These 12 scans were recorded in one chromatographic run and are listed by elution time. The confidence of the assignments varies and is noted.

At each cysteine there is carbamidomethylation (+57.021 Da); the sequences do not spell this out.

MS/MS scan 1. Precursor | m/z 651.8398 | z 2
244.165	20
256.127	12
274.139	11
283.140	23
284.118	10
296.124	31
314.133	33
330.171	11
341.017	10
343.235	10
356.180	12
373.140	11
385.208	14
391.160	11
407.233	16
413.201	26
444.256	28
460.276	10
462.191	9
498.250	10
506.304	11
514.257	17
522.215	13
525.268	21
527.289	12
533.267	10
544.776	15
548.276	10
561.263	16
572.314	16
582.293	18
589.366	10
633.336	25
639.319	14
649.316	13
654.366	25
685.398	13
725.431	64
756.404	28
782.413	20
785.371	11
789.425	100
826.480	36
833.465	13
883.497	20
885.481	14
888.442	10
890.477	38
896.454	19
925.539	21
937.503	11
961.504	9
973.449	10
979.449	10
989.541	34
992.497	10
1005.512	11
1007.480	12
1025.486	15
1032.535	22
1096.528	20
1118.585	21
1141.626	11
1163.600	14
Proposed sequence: PSEVTPSM[Oxidation]LGLR, fairly confident, 85%
Modified residues: oxidation on M8 | Molecular formula: C55H95N15O19S | Calculated mass: 1301.6649 Da | Precursor error: +0.1 ppm | Intensity explained: 35% | Bond coverage: 4 of 11
What each peak is:
244.165	20	unknown
256.127	12	unknown
274.139	11	unknown
283.140	23	unknown
284.118	10	unknown
296.124	31	b3-H2O
314.133	33	b3
330.171	11	unknown
341.017	10	unknown
343.235	10	unknown
356.180	12	unknown
373.140	11	unknown
385.208	14	a4
391.160	11	unknown
407.233	16	unknown
413.201	26	b4
444.256	28	unknown
460.276	10	unknown
462.191	9	unknown
498.250	10	unknown
506.304	11	unknown
514.257	17	unknown
522.215	13	unknown
525.268	21	unknown
527.289	12	unknown
533.267	10	unknown
544.776	15	unknown
548.276	10	unknown
561.263	16	unknown
572.314	16	unknown
582.293	18	unknown
589.366	10	unknown
633.336	25	unknown
639.319	14	unknown
649.316	13	unknown
654.366	25	unknown
685.398	13	unknown
725.431	64	y7-CH4SO
756.404	28	unknown
782.413	20	unknown
785.371	11	unknown
789.425	100	y7
826.480	36	y8-CH4SO
833.465	13	unknown
883.497	20	unknown
885.481	14	unknown
888.442	10	unknown
890.477	38	y8
896.454	19	unknown
925.539	21	y9-CH4SO
937.503	11	unknown
961.504	9	unknown
973.449	10	unknown
979.449	10	unknown
989.541	34	y9
992.497	10	unknown
1005.512	11	unknown
1007.480	12	unknown
1025.486	15	unknown
1032.535	22	unknown
1096.528	20	unknown
1118.585	21	y10
1141.626	11	unknown
1163.600	14	unknown

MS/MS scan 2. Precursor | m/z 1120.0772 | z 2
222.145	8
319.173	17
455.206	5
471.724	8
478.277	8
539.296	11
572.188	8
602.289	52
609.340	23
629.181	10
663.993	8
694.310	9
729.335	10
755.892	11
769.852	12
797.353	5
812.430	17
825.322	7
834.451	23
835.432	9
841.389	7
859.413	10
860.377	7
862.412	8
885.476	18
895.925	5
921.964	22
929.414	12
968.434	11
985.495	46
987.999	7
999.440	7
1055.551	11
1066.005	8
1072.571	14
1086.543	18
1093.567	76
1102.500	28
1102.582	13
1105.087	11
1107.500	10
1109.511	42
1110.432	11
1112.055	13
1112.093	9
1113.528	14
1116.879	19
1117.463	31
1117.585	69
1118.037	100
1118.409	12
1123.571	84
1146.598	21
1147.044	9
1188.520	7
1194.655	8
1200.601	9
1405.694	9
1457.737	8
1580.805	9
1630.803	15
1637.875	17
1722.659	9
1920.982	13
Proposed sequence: VGIPNQPQPSQPPSPIPAN[Deamidated]GSR, fairly confident, 85%
Modified residues: deamidation on N19 | Molecular formula: C97H155N29O32 | Calculated mass: 2238.1393 Da | Precursor error: +0.2 ppm | Intensity explained: 29% | Bond coverage: 7 of 21
What each peak is:
222.145	8	unknown
319.173	17	y3
455.206	5	unknown
471.724	8	unknown
478.277	8	unknown
539.296	11	unknown
572.188	8	unknown
602.289	52	y6
609.340	23	b6
629.181	10	unknown
663.993	8	unknown
694.310	9	unknown
729.335	10	unknown
755.892	11	unknown
769.852	12	unknown
797.353	5	unknown
812.430	17	y8
825.322	7	unknown
834.451	23	b8
835.432	9	unknown
841.389	7	unknown
859.413	10	unknown
860.377	7	unknown
862.412	8	unknown
885.476	18	unknown
895.925	5	unknown
921.964	22	unknown
929.414	12	unknown
968.434	11	unknown
985.495	46	y19^2
987.999	7	unknown
999.440	7	unknown
1055.551	11	unknown
1066.005	8	unknown
1072.571	14	unknown
1086.543	18	unknown
1093.567	76	y11
1102.500	28	unknown
1102.582	13	unknown
1105.087	11	unknown
1107.500	10	unknown
1109.511	42	unknown
1110.432	11	unknown
1112.055	13	unknown
1112.093	9	unknown
1113.528	14	unknown
1116.879	19	unknown
1117.463	31	unknown
1117.585	69	unknown
1118.037	100	unknown
1118.409	12	unknown
1123.571	84	unknown
1146.598	21	b11
1147.044	9	unknown
1188.520	7	unknown
1194.655	8	unknown
1200.601	9	unknown
1405.694	9	y14
1457.737	8	unknown
1580.805	9	unknown
1630.803	15	y16
1637.875	17	b16
1722.659	9	unknown
1920.982	13	b19

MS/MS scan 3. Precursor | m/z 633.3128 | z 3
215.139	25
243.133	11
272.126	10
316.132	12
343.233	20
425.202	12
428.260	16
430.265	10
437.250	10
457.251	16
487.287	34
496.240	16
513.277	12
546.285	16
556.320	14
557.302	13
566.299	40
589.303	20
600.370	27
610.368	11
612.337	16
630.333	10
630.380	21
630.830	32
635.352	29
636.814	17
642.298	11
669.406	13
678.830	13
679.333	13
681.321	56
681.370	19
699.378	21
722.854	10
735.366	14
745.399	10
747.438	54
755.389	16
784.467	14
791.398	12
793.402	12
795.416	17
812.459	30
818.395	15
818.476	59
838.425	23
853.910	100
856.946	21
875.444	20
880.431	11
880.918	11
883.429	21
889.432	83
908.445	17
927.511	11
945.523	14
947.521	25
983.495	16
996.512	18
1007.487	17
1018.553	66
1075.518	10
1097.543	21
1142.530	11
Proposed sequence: [Delta:H(2)C(2)]-MGTLIDRFDEHEGPVR, doubtful, 35%
What each peak is:
215.139	25	unknown
243.133	11	unknown
272.126	10	unknown
316.132	12	b3
343.233	20	unknown
425.202	12	unknown
428.260	16	y4
430.265	10	unknown
437.250	10	unknown
457.251	16	unknown
487.287	34	unknown
496.240	16	unknown
513.277	12	unknown
546.285	16	unknown
556.320	14	unknown
557.302	13	y5
566.299	40	unknown
589.303	20	unknown
600.370	27	unknown
610.368	11	unknown
612.337	16	unknown
630.333	10	unknown
630.380	21	unknown
630.830	32	unknown
635.352	29	unknown
636.814	17	unknown
642.298	11	unknown
669.406	13	unknown
678.830	13	unknown
679.333	13	unknown
681.321	56	unknown
681.370	19	unknown
699.378	21	unknown
722.854	10	unknown
735.366	14	y12^2
745.399	10	unknown
747.438	54	unknown
755.389	16	unknown
784.467	14	unknown
791.398	12	unknown
793.402	12	unknown
795.416	17	b7-H2O
812.459	30	unknown
818.395	15	unknown
818.476	59	unknown
838.425	23	unknown
853.910	100	unknown
856.946	21	unknown
875.444	20	unknown
880.431	11	unknown
880.918	11	unknown
883.429	21	unknown
889.432	83	unknown
908.445	17	unknown
927.511	11	unknown
945.523	14	unknown
947.521	25	unknown
983.495	16	unknown
996.512	18	unknown
1007.487	17	unknown
1018.553	66	unknown
1075.518	10	b9
1097.543	21	unknown
1142.530	11	unknown

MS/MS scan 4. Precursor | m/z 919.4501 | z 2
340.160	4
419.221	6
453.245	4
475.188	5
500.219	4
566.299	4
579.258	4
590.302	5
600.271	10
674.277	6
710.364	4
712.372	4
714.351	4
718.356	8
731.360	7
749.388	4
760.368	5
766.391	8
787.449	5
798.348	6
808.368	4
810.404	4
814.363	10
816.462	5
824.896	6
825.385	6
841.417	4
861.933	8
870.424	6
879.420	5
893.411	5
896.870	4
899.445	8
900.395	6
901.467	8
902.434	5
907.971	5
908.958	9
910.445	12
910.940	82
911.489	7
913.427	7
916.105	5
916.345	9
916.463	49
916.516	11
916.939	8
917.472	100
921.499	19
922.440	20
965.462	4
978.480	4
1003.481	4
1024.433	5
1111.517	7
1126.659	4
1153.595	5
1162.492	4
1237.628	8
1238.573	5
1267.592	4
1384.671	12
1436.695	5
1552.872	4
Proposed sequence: QTFHSDVVVDLVCYR, doubtful, 15%; or NPQIHQGWEGLLEGMK isolated at M+1, doubtful, 15%
More than one sequence is compatible with the scan.
What each peak is (best match):
340.160	4	unknown
419.221	6	unknown
453.245	4	unknown
475.188	5	unknown
500.219	4	unknown
566.299	4	unknown
579.258	4	unknown
590.302	5	unknown
600.271	10	unknown
674.277	6	unknown
710.364	4	y5
712.372	4	unknown
714.351	4	unknown
718.356	8	unknown
731.360	7	y12^2
749.388	4	unknown
760.368	5	unknown
766.391	8	unknown
787.449	5	unknown
798.348	6	b7-NH3
808.368	4	y6-NH3
810.404	4	unknown
814.363	10	unknown
816.462	5	unknown
824.896	6	unknown
825.385	6	y6
841.417	4	unknown
861.933	8	unknown
870.424	6	unknown
879.420	5	unknown
893.411	5	unknown
896.870	4	unknown
899.445	8	unknown
900.395	6	unknown
901.467	8	unknown
902.434	5	unknown
907.971	5	unknown
908.958	9	unknown
910.445	12	prec-H2O^2
910.940	82	prec-NH3^2
911.489	7	unknown
913.427	7	unknown
916.105	5	unknown
916.345	9	unknown
916.463	49	unknown
916.516	11	unknown
916.939	8	unknown
917.472	100	unknown
921.499	19	unknown
922.440	20	unknown
965.462	4	unknown
978.480	4	unknown
1003.481	4	unknown
1024.433	5	unknown
1111.517	7	b10-NH3
1126.659	4	unknown
1153.595	5	unknown
1162.492	4	unknown
1237.628	8	y10
1238.573	5	unknown
1267.592	4	unknown
1384.671	12	unknown
1436.695	5	unknown
1552.872	4	unknown

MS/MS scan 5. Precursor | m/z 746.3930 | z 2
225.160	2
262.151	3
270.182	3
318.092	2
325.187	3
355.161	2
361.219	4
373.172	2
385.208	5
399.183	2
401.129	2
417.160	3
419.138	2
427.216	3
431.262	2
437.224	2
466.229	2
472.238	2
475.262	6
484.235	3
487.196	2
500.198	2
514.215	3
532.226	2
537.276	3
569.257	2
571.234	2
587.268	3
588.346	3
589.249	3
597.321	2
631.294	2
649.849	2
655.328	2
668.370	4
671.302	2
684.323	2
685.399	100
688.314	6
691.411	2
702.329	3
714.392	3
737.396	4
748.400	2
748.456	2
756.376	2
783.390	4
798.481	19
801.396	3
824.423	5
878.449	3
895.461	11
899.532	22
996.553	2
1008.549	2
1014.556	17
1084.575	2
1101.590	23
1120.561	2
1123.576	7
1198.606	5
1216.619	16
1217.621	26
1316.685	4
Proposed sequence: GPTLDIASSLYQAR, fairly confident, 90%
Modified residues: none | Molecular formula: C65H106N18O22 | Calculated mass: 1490.7729 Da | Precursor error: -1.0 ppm | Intensity explained: 12% | Bond coverage: 6 of 13
What each peak is:
225.160	2	unknown
262.151	3	unknown
270.182	3	unknown
318.092	2	unknown
325.187	3	unknown
355.161	2	unknown
361.219	4	unknown
373.172	2	unknown
385.208	5	unknown
399.183	2	unknown
401.129	2	unknown
417.160	3	unknown
419.138	2	unknown
427.216	3	unknown
431.262	2	unknown
437.224	2	unknown
466.229	2	b5-H2O
472.238	2	unknown
475.262	6	unknown
484.235	3	b5
487.196	2	unknown
500.198	2	unknown
514.215	3	unknown
532.226	2	unknown
537.276	3	y4
569.257	2	unknown
571.234	2	unknown
587.268	3	unknown
588.346	3	unknown
589.249	3	unknown
597.321	2	b6
631.294	2	unknown
649.849	2	unknown
655.328	2	unknown
668.370	4	b7
671.302	2	unknown
684.323	2	unknown
685.399	100	unknown
688.314	6	unknown
691.411	2	unknown
702.329	3	unknown
714.392	3	unknown
737.396	4	y6
748.400	2	unknown
748.456	2	unknown
756.376	2	unknown
783.390	4	unknown
798.481	19	unknown
801.396	3	unknown
824.423	5	y7
878.449	3	y8-NH3
895.461	11	y8
899.532	22	unknown
996.553	2	unknown
1008.549	2	y9
1014.556	17	unknown
1084.575	2	unknown
1101.590	23	unknown
1120.561	2	unknown
1123.576	7	y10
1198.606	5	unknown
1216.619	16	unknown
1217.621	26	unknown
1316.685	4	unknown

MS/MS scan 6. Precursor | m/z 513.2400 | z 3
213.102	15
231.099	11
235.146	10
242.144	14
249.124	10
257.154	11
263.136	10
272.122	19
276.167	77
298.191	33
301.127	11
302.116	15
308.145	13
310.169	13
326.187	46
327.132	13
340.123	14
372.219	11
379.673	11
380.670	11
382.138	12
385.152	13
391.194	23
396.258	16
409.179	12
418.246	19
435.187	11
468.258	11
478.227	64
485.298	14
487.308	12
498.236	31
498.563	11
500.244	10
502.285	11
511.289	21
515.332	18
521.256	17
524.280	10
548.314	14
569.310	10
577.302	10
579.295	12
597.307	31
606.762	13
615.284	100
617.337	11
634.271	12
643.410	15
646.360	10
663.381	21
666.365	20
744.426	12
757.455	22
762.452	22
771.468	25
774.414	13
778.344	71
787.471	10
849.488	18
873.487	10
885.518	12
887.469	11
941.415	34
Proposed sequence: [Delta:H(2)C(2)]-LWGDVYYHSDTR, leaning, 75%
What each peak is:
213.102	15	unknown
231.099	11	y4-NH3^2
235.146	10	unknown
242.144	14	unknown
249.124	10	unknown
257.154	11	unknown
263.136	10	unknown
272.122	19	int. GDV
276.167	77	y2
298.191	33	a2
301.127	11	unknown
302.116	15	unknown
308.145	13	y5^2
310.169	13	unknown
326.187	46	b2
327.132	13	int. YY
340.123	14	int. HSD
372.219	11	unknown
379.673	11	unknown
380.670	11	y6-H2O^2
382.138	12	unknown
385.152	13	unknown
391.194	23	y3
396.258	16	unknown
409.179	12	unknown
418.246	19	unknown
435.187	11	int. GDVY
468.258	11	unknown
478.227	64	y4
485.298	14	unknown
487.308	12	unknown
498.236	31	b4
498.563	11	unknown
500.244	10	unknown
502.285	11	unknown
511.289	21	unknown
515.332	18	unknown
521.256	17	unknown
524.280	10	unknown
548.314	14	unknown
569.310	10	a5
577.302	10	unknown
579.295	12	b5-H2O
597.307	31	b5
606.762	13	y10^2
615.284	100	y5
617.337	11	unknown
634.271	12	unknown
643.410	15	unknown
646.360	10	unknown
663.381	21	unknown
666.365	20	unknown
744.426	12	unknown
757.455	22	unknown
762.452	22	unknown
771.468	25	unknown
774.414	13	unknown
778.344	71	y6
787.471	10	unknown
849.488	18	unknown
873.487	10	unknown
885.518	12	unknown
887.469	11	unknown
941.415	34	y7

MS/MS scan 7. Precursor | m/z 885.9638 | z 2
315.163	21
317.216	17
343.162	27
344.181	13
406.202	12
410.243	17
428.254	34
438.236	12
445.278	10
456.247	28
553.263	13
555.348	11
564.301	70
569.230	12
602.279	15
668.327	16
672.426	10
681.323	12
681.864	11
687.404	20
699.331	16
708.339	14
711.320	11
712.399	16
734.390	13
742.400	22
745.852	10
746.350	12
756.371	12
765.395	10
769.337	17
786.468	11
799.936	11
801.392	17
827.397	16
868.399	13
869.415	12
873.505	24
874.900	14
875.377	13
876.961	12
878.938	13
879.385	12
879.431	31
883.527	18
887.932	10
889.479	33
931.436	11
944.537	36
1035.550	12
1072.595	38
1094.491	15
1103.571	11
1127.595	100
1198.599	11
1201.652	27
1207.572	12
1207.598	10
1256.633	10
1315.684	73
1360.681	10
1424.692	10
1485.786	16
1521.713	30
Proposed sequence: N[Deamidated]GIGINEQASVELQGIK, confident, 98%
Modified residues: deamidation on N1 | Molecular formula: C75H127N21O28 | Calculated mass: 1769.9159 Da | Precursor error: -1.6 ppm | Intensity explained: 38% | Bond coverage: 12 of 16
What each peak is:
315.163	21	unknown
317.216	17	y3
343.162	27	b4
344.181	13	unknown
406.202	12	unknown
410.243	17	unknown
428.254	34	y4-NH3
438.236	12	b5-H2O
445.278	10	y4
456.247	28	b5
553.263	13	b6-NH3
555.348	11	unknown
564.301	70	unknown
569.230	12	unknown
602.279	15	unknown
668.327	16	unknown
672.426	10	unknown
681.323	12	b7-H2O
681.864	11	unknown
687.404	20	y6
699.331	16	b7
708.339	14	unknown
711.320	11	unknown
712.399	16	unknown
734.390	13	y14-H2O^2
742.400	22	unknown
745.852	10	unknown
746.350	12	unknown
756.371	12	unknown
765.395	10	unknown
769.337	17	unknown
786.468	11	y7
799.936	11	y15^2
801.392	17	unknown
827.397	16	b8
868.399	13	unknown
869.415	12	unknown
873.505	24	y8
874.900	14	unknown
875.377	13	unknown
876.961	12	prec-H2O^2
878.938	13	unknown
879.385	12	unknown
879.431	31	unknown
883.527	18	unknown
887.932	10	unknown
889.479	33	unknown
931.436	11	unknown
944.537	36	y9
1035.550	12	unknown
1072.595	38	y10
1094.491	15	unknown
1103.571	11	unknown
1127.595	100	unknown
1198.599	11	unknown
1201.652	27	y11
1207.572	12	unknown
1207.598	10	unknown
1256.633	10	unknown
1315.684	73	y12
1360.681	10	unknown
1424.692	10	unknown
1485.786	16	y14
1521.713	30	unknown

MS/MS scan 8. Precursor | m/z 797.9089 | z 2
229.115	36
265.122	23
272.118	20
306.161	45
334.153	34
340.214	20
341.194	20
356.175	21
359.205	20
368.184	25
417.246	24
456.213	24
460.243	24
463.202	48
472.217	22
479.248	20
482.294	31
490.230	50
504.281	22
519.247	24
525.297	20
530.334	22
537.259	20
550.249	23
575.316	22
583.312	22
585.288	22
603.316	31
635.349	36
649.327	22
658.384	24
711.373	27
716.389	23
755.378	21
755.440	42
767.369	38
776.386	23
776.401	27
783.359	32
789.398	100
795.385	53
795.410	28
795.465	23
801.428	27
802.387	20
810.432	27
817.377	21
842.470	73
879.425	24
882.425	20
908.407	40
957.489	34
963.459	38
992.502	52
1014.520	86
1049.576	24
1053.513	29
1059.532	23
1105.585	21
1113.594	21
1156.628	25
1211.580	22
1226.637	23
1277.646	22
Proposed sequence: no confident match

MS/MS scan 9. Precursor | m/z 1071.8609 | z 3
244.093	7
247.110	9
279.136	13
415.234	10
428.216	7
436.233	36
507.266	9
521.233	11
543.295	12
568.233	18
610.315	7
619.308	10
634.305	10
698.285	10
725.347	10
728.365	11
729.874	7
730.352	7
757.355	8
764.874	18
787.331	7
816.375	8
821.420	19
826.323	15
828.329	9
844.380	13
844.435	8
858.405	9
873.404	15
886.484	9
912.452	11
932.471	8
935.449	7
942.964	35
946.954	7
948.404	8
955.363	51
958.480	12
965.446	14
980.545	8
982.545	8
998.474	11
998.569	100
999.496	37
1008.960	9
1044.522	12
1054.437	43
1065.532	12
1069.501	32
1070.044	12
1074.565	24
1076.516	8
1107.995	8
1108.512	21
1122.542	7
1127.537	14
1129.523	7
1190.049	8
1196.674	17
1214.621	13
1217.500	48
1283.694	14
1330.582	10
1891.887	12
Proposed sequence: IPGVFNLGSIPTSPSGGN[Deamidated]GGYLQSSVM[Oxidation]AANFR isolated at M+1, tentative, 50%
What each peak is:
244.093	7	unknown
247.110	9	unknown
279.136	13	unknown
415.234	10	unknown
428.216	7	unknown
436.233	36	y3
507.266	9	y4
521.233	11	unknown
543.295	12	unknown
568.233	18	unknown
610.315	7	unknown
619.308	10	unknown
634.305	10	unknown
698.285	10	unknown
725.347	10	y6
728.365	11	unknown
729.874	7	unknown
730.352	7	y13^2
757.355	8	unknown
764.874	18	unknown
787.331	7	unknown
816.375	8	y15^2
821.420	19	unknown
826.323	15	unknown
828.329	9	unknown
844.380	13	unknown
844.435	8	unknown
858.405	9	unknown
873.404	15	y17^2
886.484	9	unknown
912.452	11	unknown
932.471	8	unknown
935.449	7	unknown
942.964	35	unknown
946.954	7	unknown
948.404	8	unknown
955.363	51	unknown
958.480	12	unknown
965.446	14	y19^2
980.545	8	b10-H2O
982.545	8	unknown
998.474	11	y9
998.569	100	b10
999.496	37	unknown
1008.960	9	y20^2
1044.522	12	unknown
1054.437	43	unknown
1065.532	12	prec-H2O^3
1069.501	32	unknown
1070.044	12	unknown
1074.565	24	unknown
1076.516	8	unknown
1107.995	8	y22^2
1108.512	21	y10-H2O
1122.542	7	unknown
1127.537	14	unknown
1129.523	7	unknown
1190.049	8	unknown
1196.674	17	b12
1214.621	13	unknown
1217.500	48	unknown
1283.694	14	b13
1330.582	10	unknown
1891.887	12	unknown

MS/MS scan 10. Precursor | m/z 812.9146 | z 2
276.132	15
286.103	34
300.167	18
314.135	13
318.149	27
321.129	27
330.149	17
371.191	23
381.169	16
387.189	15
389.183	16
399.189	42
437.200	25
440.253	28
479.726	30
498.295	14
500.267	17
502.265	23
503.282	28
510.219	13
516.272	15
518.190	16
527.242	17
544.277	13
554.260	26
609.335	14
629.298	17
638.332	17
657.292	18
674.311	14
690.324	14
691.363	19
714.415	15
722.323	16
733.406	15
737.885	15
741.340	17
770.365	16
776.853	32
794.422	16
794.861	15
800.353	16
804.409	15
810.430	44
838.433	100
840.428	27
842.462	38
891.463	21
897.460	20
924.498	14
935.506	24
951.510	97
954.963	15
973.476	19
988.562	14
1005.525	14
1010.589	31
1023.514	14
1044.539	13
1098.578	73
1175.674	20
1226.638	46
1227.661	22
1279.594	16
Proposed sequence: [Acetyl]-ENIQFIFSTALDGK, tentative, 50%; or [Acetyl]-ENIQFIFSTAIDGK, tentative, 40%
The I/L forms fit the peaks equally well.
What each peak is (best match):
276.132	15	unknown
286.103	34	b2
300.167	18	unknown
314.135	13	unknown
318.149	27	unknown
321.129	27	unknown
330.149	17	unknown
371.191	23	a3
381.169	16	b3-H2O
387.189	15	unknown
389.183	16	unknown
399.189	42	b3
437.200	25	unknown
440.253	28	unknown
479.726	30	unknown
498.295	14	unknown
500.267	17	unknown
502.265	23	unknown
503.282	28	y5
510.219	13	b4-NH3
516.272	15	unknown
518.190	16	unknown
527.242	17	b4
544.277	13	unknown
554.260	26	unknown
609.335	14	unknown
629.298	17	unknown
638.332	17	unknown
657.292	18	b5-NH3
674.311	14	b5
690.324	14	unknown
691.363	19	y7
714.415	15	unknown
722.323	16	unknown
733.406	15	unknown
737.885	15	unknown
741.340	17	unknown
770.365	16	b6-NH3
776.853	32	unknown
794.422	16	unknown
794.861	15	unknown
800.353	16	unknown
804.409	15	prec-NH3^2
810.430	44	unknown
838.433	100	y8
840.428	27	unknown
842.462	38	unknown
891.463	21	unknown
897.460	20	unknown
924.498	14	unknown
935.506	24	unknown
951.510	97	y9
954.963	15	unknown
973.476	19	unknown
988.562	14	unknown
1005.525	14	unknown
1010.589	31	unknown
1023.514	14	unknown
1044.539	13	unknown
1098.578	73	y10
1175.674	20	unknown
1226.638	46	y11
1227.661	22	unknown
1279.594	16	unknown

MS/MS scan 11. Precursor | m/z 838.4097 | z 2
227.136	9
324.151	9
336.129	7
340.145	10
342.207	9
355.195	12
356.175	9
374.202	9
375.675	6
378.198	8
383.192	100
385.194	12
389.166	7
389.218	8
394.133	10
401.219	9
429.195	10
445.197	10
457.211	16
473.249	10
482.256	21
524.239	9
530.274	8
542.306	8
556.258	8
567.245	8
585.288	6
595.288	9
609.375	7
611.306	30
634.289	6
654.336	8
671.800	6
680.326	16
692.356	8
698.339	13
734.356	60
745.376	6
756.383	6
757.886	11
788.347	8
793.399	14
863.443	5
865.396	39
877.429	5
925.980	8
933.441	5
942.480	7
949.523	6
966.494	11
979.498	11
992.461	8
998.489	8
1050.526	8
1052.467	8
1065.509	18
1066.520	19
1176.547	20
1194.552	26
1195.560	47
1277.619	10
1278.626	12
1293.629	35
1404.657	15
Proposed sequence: [Delta:H(2)C(2)]-IDQVESLMPLMDMK, tentative, 40%
What each peak is:
227.136	9	a2
324.151	9	unknown
336.129	7	unknown
340.145	10	unknown
342.207	9	unknown
355.195	12	a3
356.175	9	unknown
374.202	9	unknown
375.675	6	unknown
378.198	8	unknown
383.192	100	b3
385.194	12	unknown
389.166	7	unknown
389.218	8	unknown
394.133	10	unknown
401.219	9	unknown
429.195	10	unknown
445.197	10	unknown
457.211	16	int. PLMD
473.249	10	unknown
482.256	21	b4
524.239	9	unknown
530.274	8	unknown
542.306	8	unknown
556.258	8	unknown
567.245	8	unknown
585.288	6	unknown
595.288	9	unknown
609.375	7	unknown
611.306	30	b5
634.289	6	unknown
654.336	8	unknown
671.800	6	unknown
680.326	16	b6-H2O
692.356	8	unknown
698.339	13	b6
734.356	60	y6
745.376	6	unknown
756.383	6	unknown
757.886	11	unknown
788.347	8	unknown
793.399	14	b7-H2O
863.443	5	unknown
865.396	39	y7
877.429	5	unknown
925.980	8	unknown
933.441	5	unknown
942.480	7	unknown
949.523	6	unknown
966.494	11	unknown
979.498	11	unknown
992.461	8	unknown
998.489	8	unknown
1050.526	8	unknown
1052.467	8	unknown
1065.509	18	y9
1066.520	19	y9+i
1176.547	20	y10-H2O
1194.552	26	y10
1195.560	47	unknown
1277.619	10	unknown
1278.626	12	unknown
1293.629	35	y11
1404.657	15	y12-NH3

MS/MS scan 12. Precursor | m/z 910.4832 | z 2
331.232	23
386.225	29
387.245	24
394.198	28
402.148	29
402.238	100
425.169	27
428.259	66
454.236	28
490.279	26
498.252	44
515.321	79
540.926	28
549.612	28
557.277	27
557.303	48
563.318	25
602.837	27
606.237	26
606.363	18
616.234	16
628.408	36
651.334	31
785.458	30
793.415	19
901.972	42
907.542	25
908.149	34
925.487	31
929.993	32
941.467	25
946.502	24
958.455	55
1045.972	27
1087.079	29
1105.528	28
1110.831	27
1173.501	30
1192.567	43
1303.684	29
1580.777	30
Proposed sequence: [Delta:H(2)C(2)]-VLYLLSFDTANEPVGR, tentative, 40%
What each peak is:
331.232	23	unknown
386.225	29	unknown
387.245	24	unknown
394.198	28	unknown
402.148	29	unknown
402.238	100	b3
425.169	27	unknown
428.259	66	y4
454.236	28	unknown
490.279	26	unknown
498.252	44	unknown
515.321	79	b4
540.926	28	unknown
549.612	28	unknown
557.277	27	unknown
557.303	48	y5
563.318	25	unknown
602.837	27	unknown
606.237	26	unknown
606.363	18	unknown
616.234	16	unknown
628.408	36	b5
651.334	31	unknown
785.458	30	unknown
793.415	19	unknown
901.972	42	prec-NH3^2
907.542	25	unknown
908.149	34	unknown
925.487	31	unknown
929.993	32	unknown
941.467	25	unknown
946.502	24	unknown
958.455	55	y9
1045.972	27	unknown
1087.079	29	unknown
1105.528	28	y10
1110.831	27	unknown
1173.501	30	unknown
1192.567	43	y11
1303.684	29	unknown
1580.777	30	unknown

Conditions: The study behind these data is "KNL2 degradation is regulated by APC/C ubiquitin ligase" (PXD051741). The sample material stems from Arabidopsis thaliana. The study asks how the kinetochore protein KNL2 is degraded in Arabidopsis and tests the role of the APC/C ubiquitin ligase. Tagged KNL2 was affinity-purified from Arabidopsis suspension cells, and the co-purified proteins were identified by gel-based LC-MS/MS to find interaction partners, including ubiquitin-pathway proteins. Sample conditions: extract: IgG bead affinity purification, in-gel tryptic digest. Proteins were cut into peptides with trypsin. Which instrument? maXis.